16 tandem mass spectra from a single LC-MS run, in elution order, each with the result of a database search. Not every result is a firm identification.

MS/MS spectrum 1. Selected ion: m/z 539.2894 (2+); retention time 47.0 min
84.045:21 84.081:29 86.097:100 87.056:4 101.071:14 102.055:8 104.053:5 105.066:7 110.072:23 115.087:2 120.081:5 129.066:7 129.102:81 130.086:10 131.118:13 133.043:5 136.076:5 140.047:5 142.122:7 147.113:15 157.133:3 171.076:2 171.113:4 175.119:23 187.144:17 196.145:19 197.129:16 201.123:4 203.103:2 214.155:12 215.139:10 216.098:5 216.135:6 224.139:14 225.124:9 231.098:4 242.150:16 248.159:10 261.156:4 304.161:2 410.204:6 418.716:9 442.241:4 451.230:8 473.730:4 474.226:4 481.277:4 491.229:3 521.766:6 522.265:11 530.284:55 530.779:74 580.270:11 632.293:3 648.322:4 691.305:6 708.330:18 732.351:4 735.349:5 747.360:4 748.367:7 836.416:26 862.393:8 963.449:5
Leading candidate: QLKEM[Oxidation]REK - 30%; else GALKC[Carbamidomethyl]MRNK - 30%
The evidence is split between these peptides.
Peak assignments for the leading candidate:
y1 +K	147.113
y5	708.330
y6 +K	836.416
y6²⁺	418.716
b2 +QL	242.150
y1-H2O	129.102
y1-NH3	130.086
y5-NH3	691.305
y6-NH3²⁺	410.204
b2-H2O	224.139
b2-NH3	225.124
b4-H2O	481.277
a1	101.071
a2	214.155
precursor-H2O²⁺	530.284
precursor-NH3²⁺	530.779
immonium E-H2O	84.045
immonium K-NH3	84.081
immonium L/I	86.097
immonium E	102.055
immonium M	104.053

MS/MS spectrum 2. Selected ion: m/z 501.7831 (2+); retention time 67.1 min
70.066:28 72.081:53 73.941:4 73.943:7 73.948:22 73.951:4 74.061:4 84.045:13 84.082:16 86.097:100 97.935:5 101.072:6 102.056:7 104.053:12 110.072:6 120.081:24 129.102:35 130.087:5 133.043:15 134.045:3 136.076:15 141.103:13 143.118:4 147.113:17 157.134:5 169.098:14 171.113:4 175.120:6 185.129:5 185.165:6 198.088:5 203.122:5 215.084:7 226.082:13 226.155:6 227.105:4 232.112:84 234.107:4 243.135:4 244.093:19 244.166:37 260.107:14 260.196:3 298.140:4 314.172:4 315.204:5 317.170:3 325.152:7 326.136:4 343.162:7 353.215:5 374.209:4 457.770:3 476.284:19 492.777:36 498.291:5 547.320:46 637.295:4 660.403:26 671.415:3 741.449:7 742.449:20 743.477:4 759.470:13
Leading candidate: QDVIATLSR - 80%
Peak assignments:
y1 +R	175.120
y4 +TLS	476.284
y5 +A	547.320
y6 +I	660.403
y7 +V	759.470
b2 +QD	244.093
b3 +V	343.162
y7-NH3	742.449
b2-H2O	226.082
b3-H2O	325.152
b3-NH3	326.136
a1	101.072
precursor-H2O²⁺	492.777
int. IA-CO	157.134
int. IA	185.129
immonium V	72.081
immonium T	74.061
immonium Q-NH3	84.045
immonium L/I	86.097

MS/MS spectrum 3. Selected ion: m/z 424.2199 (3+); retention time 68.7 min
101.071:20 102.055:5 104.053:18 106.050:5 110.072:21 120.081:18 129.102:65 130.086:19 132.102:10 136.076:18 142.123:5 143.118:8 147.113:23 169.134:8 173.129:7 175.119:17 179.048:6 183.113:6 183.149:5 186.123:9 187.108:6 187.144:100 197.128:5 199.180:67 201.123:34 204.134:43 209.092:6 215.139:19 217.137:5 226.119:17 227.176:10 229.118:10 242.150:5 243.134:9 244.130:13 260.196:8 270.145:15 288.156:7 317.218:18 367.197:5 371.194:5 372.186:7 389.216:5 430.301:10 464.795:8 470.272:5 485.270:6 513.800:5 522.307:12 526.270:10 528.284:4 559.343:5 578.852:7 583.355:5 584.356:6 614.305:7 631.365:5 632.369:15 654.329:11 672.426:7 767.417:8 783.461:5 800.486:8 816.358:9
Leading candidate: IIDISDGSWHK - 55%
Peak assignments:
y1 +K	147.113
y5	614.305
y7 +SD	816.358
b2 +II	227.176
y1-H2O	129.102
y1-NH3	130.086
y4-H2O²⁺	270.145
a2	199.180
immonium H	110.072

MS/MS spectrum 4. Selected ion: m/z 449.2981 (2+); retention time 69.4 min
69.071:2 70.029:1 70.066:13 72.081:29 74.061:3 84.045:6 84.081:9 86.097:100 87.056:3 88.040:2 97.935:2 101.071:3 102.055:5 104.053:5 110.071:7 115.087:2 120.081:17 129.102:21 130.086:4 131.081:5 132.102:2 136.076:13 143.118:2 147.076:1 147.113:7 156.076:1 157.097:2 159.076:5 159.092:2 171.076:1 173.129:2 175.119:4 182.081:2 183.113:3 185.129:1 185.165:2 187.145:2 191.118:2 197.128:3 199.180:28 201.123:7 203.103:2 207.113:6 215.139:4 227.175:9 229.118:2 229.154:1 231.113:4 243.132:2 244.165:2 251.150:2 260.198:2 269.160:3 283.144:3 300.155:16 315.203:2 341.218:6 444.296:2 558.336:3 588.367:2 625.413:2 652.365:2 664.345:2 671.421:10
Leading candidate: IILNAVVR - 45%
Peak assignments:
y1 +R	175.119
y4 +AVV	444.296
y5 +N	558.336
y6 +L	671.421
b2 +II	227.175
a2	199.180
int. ILN	341.218
immonium V	72.081
immonium L/I	86.097
immonium N	87.056

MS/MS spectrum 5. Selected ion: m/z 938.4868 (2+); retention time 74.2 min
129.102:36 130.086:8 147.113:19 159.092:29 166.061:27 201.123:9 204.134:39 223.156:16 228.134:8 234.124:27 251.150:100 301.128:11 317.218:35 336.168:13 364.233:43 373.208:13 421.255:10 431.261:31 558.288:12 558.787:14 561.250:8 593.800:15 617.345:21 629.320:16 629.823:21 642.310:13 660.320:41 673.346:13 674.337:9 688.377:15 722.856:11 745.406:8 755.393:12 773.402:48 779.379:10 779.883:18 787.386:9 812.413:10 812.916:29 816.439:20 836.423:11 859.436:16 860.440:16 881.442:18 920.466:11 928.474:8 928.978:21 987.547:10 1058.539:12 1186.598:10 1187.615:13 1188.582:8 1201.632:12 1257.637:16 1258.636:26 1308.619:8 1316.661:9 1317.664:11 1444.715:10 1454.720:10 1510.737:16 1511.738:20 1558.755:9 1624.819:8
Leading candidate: VPYKEGDIATDIEQLGK - 40%; else RVGDTMLGVITQC[Carbamidomethyl]IQGK - 20%
The evidence is split between these peptides.
Peak assignments for the leading candidate:
y1 +K	147.113
y2 +G	204.134
y3 +L	317.218
b6	674.337
y1-H2O	129.102
y1-NH3	130.086

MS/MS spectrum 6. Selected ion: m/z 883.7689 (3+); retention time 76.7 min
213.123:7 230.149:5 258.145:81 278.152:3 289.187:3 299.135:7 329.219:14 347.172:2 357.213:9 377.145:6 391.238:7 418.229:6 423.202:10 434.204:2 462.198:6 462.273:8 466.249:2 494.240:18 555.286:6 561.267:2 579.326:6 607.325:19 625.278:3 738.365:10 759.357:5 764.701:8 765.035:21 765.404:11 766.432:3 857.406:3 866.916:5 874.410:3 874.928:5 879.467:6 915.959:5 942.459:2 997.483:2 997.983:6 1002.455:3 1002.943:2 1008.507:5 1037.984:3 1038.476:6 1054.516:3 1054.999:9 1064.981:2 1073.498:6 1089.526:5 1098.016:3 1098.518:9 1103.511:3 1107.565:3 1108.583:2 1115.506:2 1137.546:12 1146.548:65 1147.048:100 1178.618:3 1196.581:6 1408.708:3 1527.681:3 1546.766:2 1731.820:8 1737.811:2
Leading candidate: no reliable match

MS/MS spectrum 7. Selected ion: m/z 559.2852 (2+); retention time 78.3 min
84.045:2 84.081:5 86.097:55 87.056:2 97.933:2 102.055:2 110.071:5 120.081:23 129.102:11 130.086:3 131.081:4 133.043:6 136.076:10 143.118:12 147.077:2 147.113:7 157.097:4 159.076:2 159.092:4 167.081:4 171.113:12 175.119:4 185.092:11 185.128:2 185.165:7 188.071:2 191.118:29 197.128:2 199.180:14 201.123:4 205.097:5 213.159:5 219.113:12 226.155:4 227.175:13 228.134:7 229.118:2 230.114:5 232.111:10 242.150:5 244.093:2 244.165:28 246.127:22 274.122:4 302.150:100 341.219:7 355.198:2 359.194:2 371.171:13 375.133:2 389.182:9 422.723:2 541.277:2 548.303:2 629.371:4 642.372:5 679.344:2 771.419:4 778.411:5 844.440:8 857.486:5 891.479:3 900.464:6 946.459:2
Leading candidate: C[Carbamidomethyl]IPFVC[Carbamidomethyl]PPK - 35%
Peak assignments:
y1 +K	147.113
y2 +P	244.165
y3 +P	341.219
y7	844.440
y7²⁺	422.723
b2 +C[Carbamidomethyl]I	274.122
b3 +P	371.171
y1-H2O	129.102
y1-NH3	130.086
y2-H2O	226.155
a1	133.043
a2	246.127
immonium K-NH3	84.081
immonium L/I	86.097
immonium F	120.081

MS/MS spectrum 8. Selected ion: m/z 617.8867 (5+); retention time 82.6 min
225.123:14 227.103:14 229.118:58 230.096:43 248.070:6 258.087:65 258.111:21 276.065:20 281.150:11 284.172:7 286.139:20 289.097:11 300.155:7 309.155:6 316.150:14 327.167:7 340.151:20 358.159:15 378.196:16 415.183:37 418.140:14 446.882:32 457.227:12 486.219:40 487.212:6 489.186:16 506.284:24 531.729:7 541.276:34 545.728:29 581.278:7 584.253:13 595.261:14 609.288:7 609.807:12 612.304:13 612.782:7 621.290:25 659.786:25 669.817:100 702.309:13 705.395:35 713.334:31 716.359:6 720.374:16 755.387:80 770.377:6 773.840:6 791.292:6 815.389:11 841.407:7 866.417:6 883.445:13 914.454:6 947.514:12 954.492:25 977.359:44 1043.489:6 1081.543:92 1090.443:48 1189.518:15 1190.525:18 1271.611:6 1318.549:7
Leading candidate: no peptide assigned

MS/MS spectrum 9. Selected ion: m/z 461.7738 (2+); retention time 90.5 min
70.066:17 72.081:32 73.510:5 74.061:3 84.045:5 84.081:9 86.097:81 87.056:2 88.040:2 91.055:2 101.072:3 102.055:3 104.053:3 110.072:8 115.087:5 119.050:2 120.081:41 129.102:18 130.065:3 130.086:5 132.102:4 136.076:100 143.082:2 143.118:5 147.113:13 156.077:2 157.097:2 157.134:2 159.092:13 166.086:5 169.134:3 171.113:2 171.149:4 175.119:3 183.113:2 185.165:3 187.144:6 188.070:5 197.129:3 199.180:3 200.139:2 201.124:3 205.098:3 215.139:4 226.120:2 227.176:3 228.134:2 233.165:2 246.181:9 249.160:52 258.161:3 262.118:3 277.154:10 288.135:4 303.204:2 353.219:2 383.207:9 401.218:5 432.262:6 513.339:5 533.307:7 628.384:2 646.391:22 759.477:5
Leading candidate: YLLTWVK - 95%
Modifications: none
Error: +0.7 ppm
Bonds covered: 6 of 6
Peak assignments:
y1 +K	147.113
y2 +V	246.181
y3 +W	432.262
y4 +T	533.307
y5 +L	646.391
y6 +L	759.477
b2 +YL	277.154
y1-H2O	129.102
y1-NH3	130.086
y5-H2O	628.384
a2	249.160
int. LT-CO	187.144
int. LT-H2O	197.129
int. LL-CO	199.180
int. LT	215.139
int. LL	227.176
int. TW	288.135
int. LTW-H2O	383.207
int. LTW	401.218
immonium V	72.081
immonium T	74.061
immonium K-NH3	84.081
immonium L/I	86.097
immonium Y	136.076
immonium W	159.092

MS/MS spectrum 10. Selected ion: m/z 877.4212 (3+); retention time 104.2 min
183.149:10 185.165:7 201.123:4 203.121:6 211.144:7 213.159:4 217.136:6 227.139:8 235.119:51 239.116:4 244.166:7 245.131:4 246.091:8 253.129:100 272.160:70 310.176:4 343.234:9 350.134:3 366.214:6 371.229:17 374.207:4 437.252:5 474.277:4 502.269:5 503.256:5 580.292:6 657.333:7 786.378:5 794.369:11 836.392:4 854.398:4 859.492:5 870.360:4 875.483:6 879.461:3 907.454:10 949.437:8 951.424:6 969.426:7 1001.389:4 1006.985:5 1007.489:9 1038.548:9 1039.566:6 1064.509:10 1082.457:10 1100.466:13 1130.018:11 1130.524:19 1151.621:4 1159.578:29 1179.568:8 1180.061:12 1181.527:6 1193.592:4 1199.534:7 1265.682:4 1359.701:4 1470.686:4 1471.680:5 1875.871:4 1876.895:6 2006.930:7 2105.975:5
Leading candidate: no confident match

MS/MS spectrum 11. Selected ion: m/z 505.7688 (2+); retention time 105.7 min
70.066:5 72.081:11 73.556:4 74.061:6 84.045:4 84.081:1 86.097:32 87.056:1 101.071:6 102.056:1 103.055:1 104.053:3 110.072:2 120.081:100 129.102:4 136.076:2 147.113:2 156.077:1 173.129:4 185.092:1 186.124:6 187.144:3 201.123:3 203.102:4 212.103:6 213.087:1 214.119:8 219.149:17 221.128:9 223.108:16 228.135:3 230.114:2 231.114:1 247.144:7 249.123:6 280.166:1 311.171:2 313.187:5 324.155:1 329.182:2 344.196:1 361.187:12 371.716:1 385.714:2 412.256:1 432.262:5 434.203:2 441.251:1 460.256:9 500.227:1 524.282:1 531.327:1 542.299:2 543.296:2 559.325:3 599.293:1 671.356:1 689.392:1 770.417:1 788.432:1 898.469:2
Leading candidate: no reliable match

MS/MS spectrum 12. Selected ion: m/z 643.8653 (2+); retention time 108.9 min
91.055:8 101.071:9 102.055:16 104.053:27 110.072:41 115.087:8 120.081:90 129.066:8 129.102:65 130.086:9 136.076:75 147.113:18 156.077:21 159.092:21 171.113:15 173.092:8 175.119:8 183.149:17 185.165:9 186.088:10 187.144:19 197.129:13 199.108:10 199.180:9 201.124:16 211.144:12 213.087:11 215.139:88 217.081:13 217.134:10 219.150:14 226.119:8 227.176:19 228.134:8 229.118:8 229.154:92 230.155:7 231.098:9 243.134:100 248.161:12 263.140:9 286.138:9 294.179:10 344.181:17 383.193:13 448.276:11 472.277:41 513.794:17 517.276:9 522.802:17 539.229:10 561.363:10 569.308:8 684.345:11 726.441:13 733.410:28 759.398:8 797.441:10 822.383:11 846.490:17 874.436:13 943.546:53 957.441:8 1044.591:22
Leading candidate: no confident match

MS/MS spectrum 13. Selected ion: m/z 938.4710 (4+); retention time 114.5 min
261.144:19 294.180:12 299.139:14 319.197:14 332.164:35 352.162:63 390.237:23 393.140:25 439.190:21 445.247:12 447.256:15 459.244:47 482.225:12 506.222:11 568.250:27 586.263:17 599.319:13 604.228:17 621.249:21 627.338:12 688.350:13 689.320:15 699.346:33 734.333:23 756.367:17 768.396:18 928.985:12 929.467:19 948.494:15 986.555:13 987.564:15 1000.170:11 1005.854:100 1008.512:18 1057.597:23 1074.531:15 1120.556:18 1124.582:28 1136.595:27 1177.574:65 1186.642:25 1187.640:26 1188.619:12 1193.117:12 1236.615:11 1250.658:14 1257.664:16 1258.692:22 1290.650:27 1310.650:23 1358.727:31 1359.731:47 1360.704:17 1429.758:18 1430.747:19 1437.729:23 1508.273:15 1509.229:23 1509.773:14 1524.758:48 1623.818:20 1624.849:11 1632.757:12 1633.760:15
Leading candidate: unknown

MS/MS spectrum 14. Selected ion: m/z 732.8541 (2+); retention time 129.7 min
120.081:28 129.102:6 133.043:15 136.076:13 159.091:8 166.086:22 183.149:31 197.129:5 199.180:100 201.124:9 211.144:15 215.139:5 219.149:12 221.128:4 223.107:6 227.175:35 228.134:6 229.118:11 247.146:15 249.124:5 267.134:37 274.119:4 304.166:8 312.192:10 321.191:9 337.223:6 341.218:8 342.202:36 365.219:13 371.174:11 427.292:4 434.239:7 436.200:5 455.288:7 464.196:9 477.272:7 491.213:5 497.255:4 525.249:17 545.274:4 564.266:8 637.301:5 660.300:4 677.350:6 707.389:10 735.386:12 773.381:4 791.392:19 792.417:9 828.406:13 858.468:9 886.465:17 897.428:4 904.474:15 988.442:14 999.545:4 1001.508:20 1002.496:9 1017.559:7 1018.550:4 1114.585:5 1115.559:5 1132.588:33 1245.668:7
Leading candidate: no confident match

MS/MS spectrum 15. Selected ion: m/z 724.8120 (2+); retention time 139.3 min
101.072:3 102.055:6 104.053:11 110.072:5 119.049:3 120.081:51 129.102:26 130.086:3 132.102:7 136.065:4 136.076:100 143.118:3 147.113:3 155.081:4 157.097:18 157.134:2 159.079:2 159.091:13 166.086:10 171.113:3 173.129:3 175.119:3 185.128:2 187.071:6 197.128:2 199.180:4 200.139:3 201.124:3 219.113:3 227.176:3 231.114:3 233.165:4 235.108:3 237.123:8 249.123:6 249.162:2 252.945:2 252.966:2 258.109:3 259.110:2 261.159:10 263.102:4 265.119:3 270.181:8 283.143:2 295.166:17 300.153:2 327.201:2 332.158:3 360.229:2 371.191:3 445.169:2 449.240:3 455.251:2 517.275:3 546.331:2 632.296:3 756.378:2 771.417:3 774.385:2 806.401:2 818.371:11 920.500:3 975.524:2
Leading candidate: [Gln->pyro-Glu]-QFEGWWDVQDR - 45%
Peak assignments:
y1 +R	175.119
y4 +VQD	517.275
y5 +D	632.296
y6 +W	818.371
b2 +[Gln->pyro-Glu]-QF	259.110
b4 +EG	445.169
a2	231.114
immonium Q	101.072
immonium E	102.055
immonium F	120.081
immonium W	159.091

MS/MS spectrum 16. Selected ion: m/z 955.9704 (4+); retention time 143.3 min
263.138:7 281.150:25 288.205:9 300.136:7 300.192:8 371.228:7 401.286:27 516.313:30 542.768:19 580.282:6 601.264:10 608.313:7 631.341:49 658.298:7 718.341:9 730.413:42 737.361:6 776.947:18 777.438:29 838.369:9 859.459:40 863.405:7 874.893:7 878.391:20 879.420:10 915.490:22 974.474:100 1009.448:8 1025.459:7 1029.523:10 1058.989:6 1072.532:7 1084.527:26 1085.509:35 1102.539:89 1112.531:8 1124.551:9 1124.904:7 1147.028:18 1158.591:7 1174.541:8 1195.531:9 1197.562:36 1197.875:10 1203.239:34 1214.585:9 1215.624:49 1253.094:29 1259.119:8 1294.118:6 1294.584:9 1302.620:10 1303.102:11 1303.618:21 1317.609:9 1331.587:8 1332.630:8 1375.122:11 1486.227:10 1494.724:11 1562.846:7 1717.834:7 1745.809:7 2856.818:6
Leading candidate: unidentified

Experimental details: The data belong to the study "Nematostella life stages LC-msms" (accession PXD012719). In terms of species, the sample is from Nematostella vectensis. The protein sample was treated with trypsin for digestion. The fragmentation method was HCD, and the measurements were made on Q Exactive.